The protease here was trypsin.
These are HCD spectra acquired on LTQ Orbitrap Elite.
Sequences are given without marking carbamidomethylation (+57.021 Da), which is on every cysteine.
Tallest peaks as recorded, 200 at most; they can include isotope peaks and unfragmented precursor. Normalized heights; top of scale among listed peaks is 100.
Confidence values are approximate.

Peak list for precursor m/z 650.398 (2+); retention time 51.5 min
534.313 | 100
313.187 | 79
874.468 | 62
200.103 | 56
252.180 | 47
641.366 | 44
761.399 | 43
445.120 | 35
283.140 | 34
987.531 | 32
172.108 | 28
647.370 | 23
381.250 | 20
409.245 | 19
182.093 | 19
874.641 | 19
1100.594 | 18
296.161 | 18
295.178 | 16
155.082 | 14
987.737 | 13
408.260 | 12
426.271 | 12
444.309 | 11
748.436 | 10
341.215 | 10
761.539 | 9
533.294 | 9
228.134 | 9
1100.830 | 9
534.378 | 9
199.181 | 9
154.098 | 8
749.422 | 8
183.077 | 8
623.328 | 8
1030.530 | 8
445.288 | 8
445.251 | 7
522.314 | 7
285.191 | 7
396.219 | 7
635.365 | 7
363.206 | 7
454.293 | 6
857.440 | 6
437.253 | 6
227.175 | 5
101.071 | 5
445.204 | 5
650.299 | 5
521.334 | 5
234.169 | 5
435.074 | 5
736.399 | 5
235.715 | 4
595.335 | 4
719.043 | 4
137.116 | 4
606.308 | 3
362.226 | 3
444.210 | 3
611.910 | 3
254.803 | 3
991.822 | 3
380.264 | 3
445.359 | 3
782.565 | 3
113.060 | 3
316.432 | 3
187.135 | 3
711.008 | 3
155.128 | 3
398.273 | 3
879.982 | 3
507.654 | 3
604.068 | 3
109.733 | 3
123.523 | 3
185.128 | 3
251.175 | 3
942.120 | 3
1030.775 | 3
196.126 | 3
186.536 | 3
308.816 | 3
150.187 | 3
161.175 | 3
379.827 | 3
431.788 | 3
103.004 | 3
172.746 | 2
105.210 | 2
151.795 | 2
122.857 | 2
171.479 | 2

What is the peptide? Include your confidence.
QALILNLPGQPK[Label:13C(6)15N(2)] (99%)

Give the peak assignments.
a1 101.071 | y1-H2O 137.116 | int(PG) 155.082 | y1 155.128 | a2 172.108 | b2-H2O 182.093 | b2-NH3 183.077 | int(AL) 185.128 | int(LI-CO) 199.181 | b2 200.103 | int(LI) 227.175 | int(LN) 228.134 | y2-H2O 234.169 | y2 252.180 | int(PGQ) 283.140 | a3 285.191 | b3-H2O 295.178 | b3-NH3 296.161 | b3 313.187 | int(ILN) 341.215 | y3-H2O 362.226 | int(LPGQ) 396.219 | a4 398.273 | b4-H2O 408.260 | b4-NH3 409.245 | b4 426.271 | y5 534.313

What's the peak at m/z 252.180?
The peak at m/z 252.180 comes from y2, that is, the last 2 residues (PK), charge 1+.

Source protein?
Molybdopterin adenylyltransferase (mog, P0AF04), residues 126 to 137.